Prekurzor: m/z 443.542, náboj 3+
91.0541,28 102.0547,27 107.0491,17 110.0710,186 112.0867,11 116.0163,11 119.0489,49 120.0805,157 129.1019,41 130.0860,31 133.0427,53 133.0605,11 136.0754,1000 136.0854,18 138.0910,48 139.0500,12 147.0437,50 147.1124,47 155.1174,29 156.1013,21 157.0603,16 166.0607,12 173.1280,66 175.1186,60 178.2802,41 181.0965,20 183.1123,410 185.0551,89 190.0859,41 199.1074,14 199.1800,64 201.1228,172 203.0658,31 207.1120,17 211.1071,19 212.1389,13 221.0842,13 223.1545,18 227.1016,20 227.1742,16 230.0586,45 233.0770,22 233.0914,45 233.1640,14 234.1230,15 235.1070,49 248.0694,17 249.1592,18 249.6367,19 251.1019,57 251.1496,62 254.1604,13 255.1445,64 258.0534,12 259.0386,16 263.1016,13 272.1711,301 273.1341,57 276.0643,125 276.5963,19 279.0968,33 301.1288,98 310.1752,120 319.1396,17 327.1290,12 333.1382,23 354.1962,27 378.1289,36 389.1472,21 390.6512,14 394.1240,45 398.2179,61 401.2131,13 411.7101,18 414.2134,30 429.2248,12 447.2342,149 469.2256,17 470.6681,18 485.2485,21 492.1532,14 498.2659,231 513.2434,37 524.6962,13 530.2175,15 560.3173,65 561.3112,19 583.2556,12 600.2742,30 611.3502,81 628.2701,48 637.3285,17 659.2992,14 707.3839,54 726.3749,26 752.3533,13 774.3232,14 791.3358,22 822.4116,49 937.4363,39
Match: EVYDDFLHYK
Certainty: 98%
Modifications: none; Share of listed intensity explained: 44%; Bonds covered: 7 of 9; From protein: Dipeptidyl peptidase 1 (CTSC, P53634); Residues: 375-384; Measured neutral mass: 1327.604 Da; Residues whose order the peaks leave open: E1-Y3
Annotated peaks: a1 at 102.0547; Imm-H at 110.0710; Imm-F at 120.0805; y1-H2O at 129.1019; y1-NH3 at 130.0860; Imm-Y at 136.0754; y1 at 147.1124; a2 at 201.1228; b2-H2O at 211.1071; y2 at 310.1752; y5^2 at 354.1962; DDF internal at 378.1289; YDD internal at 394.1240; FLH internal at 398.2179; y6^2 at 411.7101; LHY internal at 414.2134; y3-H2O at 429.2248; y3 at 447.2342; y7^2 at 469.2256; DFLH internal at 513.2434; y4 at 560.3173; y5 at 707.3839; y6 at 822.4116; y7 at 937.4363

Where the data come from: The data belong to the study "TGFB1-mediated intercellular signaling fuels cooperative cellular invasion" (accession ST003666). Sample: Homo sapiens. Sample details: material: conditioned medium; strain: follower subpopulation. Digestion protease: trypsin. The mass spectrometer used was Thermo Orbitrap Fusion Lumos Tribrid, with HCD as the fragmentation method.